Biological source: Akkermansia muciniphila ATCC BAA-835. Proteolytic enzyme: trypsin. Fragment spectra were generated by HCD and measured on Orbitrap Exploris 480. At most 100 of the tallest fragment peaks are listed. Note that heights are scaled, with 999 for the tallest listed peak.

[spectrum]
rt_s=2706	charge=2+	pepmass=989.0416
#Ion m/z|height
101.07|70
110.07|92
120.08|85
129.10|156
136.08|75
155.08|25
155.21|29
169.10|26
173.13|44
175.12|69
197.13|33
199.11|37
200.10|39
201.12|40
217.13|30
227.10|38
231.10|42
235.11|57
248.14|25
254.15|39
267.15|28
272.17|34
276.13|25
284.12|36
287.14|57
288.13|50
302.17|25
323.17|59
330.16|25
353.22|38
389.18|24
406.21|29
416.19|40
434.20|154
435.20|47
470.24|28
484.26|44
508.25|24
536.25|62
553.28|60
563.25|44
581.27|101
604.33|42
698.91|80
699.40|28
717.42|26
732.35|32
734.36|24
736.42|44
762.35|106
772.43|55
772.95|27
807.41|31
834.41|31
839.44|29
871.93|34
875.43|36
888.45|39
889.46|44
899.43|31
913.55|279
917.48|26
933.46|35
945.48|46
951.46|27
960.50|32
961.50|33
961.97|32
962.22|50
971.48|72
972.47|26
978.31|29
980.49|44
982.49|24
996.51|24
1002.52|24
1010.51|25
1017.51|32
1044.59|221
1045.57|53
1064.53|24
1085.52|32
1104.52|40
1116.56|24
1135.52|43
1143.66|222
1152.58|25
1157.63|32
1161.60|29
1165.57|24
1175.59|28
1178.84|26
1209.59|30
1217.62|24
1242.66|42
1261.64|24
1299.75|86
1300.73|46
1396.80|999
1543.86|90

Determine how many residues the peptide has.
18 amino acid residues.

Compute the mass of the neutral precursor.
Using (m/z − 1.00728) × 2, the mass is 1976.069 Da.

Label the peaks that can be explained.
{"175.12": "y1 +R", "717.42": "y6", "913.55": "y8 +PV", "1044.59": "y9 +M", "1143.66": "y10 +V", "1299.75": "y12 +GV", "1396.80": "y13 +P", "698.91": "y13 2+", "1543.86": "y14 +F", "772.43": "y14 2+", "235.11": "b2 +FS", "434.20": "b4 +AQ", "581.27": "b5 +F", "834.41": "b8 +PGV", "933.46": "b9 +V", "1064.53": "b10 +M", "288.13": "b3-H2O", "416.19": "b4-H2O", "563.25": "b5-H2O", "406.21": "a4", "553.28": "a5", "155.08": "int(PG)", "197.13": "int(PV)", "200.10": "int(AQ)", "248.14": "int(QF-CO)", "254.15": "int(PGV)", "276.13": "int(QF)", "287.14": "int(SAQ)", "302.17": "int(ITS)", "353.22": "int(PGVV)", "484.26": "int(PGVVM)", "101.07": "immonium Q", "120.08": "immonium F"}

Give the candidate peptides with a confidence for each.
FSAQFPGVVMPVITSQLR, probability 0.90